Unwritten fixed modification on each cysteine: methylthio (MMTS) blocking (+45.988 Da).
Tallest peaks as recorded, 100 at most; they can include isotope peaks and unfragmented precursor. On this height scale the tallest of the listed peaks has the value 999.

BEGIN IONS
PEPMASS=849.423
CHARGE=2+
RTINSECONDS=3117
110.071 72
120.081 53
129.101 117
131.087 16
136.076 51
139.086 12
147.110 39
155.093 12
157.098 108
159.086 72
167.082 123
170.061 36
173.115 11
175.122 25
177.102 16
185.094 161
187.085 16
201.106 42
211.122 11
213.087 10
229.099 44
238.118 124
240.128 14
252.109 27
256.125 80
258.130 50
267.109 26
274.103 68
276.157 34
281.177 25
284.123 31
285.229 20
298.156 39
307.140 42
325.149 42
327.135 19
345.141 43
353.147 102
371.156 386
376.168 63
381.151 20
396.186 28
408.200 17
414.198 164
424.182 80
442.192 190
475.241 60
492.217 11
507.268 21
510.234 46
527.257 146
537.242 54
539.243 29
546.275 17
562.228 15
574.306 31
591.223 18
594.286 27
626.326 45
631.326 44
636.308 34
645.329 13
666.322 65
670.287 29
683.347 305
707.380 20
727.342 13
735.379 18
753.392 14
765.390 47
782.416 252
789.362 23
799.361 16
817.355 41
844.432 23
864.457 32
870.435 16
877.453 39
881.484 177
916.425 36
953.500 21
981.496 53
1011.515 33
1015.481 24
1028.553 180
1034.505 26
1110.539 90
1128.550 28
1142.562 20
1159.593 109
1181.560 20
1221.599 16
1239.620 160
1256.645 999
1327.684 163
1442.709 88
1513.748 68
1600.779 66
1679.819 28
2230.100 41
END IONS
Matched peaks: 147.11 [y_1 +K] | 276.16 [y_2 +E] | 527.26 [y_4 +NH] | 626.33 [y_5 +V] | 683.35 [y_6 +G] | 782.42 [y_7 +V] | 881.48 [y_8 +V] | 1028.55 [y_9 +F] | 1159.59 [y_10 +M] | 1256.65 [y_11 +P] | 1327.68 [y_12 +A] | 1442.71 [y_13 +D] | 1513.75 [y_14 +A] | 1600.78 [y_15 +S] | 185.09 [b_2 +PS] | 371.16 [b_4 +AD] | 442.19 [b_5 +A] | 539.24 [b_6 +P] | 670.29 [b_7 +M] | 817.36 [b_8 +F] | 916.43 [b_9 +V] | 129.10 [y_1-18] | 396.19 [y_3-17] | 510.23 [y_4-17] | 666.32 [y_6-17] | 765.39 [y_7-17] | 864.46 [y_8-17] | 1142.56 [y_10-17] | 1239.62 [y_11-17] | 167.08 [b_2-18] | 238.12 [b_3-18] | 353.15 [b_4-18] | 424.18 [b_5-18] | 157.10 [a_2] | 414.20 [a_5] | 789.36 [a_8] | 201.11 [internal-PM-28] | 229.10 [internal-PM] | 252.11 [internal-NH] | 267.11 [internal-HE] | 274.10 [internal-SAD] | 284.12 [internal-DAP] | 345.14 [internal-SADA] | 376.17 [internal-PMF] | 381.15 [internal-NHE] | 408.20 [internal-GVNH] | 475.24 [internal-PMFV] | 574.31 [internal-PMFVV] | 631.33 [internal-PMFVVG] | 110.07 [imm H] | 120.08 [imm F]
Sequence: PSADAPMFVVGVNHEK, probability 99%
Modifications: none
Formula: C75H116N20O23S
Calculated mass: 1696.8243 Da
Intensity explained: 80%
Measured neutral mass: 1696.831 Da
Peptide ends: one end was not made by the enzyme
Stretches of unproven order: N13-H14

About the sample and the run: Origin (species): Acipenser baerii. Seminal plasma by double centrifugation, 3 kDa concentration; TCEP reduction, MMTS alkylation, trypsin digestion, HLB desalting; Evosep One with C18 column, Orbitrap Exploris 480 DDA HCD, four MS1 ranges (350-600, 600-800, 800-1400, 350-1400 m/z). Sample details: material: seminal plasma; treatment: LH-RH injection. Enzymatic digestion was performed using trypsin. Recorded on Orbitrap Exploris 480.